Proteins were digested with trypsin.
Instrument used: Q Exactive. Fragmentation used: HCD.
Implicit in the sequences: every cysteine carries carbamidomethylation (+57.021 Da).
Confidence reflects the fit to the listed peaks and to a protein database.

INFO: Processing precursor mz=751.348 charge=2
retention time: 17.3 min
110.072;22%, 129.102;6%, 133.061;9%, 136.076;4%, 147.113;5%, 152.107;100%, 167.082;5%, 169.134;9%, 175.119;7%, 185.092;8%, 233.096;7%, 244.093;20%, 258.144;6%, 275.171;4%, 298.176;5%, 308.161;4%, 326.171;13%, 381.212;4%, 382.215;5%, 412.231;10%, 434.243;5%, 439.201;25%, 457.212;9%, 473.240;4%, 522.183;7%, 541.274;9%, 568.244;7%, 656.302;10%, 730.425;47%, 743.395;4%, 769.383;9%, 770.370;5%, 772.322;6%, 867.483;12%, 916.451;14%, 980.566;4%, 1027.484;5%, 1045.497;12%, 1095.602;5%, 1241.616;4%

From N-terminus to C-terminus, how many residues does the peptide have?
Peptide length = 11 residues.

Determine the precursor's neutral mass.
1500.681 Da, found by subtracting 1.00728 from the m/z and multiplying the difference by 2.

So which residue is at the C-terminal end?
Residue: lysine (K).

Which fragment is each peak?
147.113 y1, 275.171 y2, 412.231 y3, 541.274 y4, 656.302 y5, 769.383 y6, 916.451 y7, 1045.497 y8, 1241.616 y9, 457.212 b3, 129.102 y1-H2O, 258.144 y2-NH3, 1027.484 y8-H2O, 439.201 b3-H2O, 568.244 b4-H2O, 233.096 a2, 473.240 int K[Crotonyl]EF, 110.072 H immonium

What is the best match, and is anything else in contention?
  EMK[Crotonyl]EFLDEHQK	strong

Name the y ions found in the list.
y1, y2, y3, y4, y5, y6, y7, y8 and y9.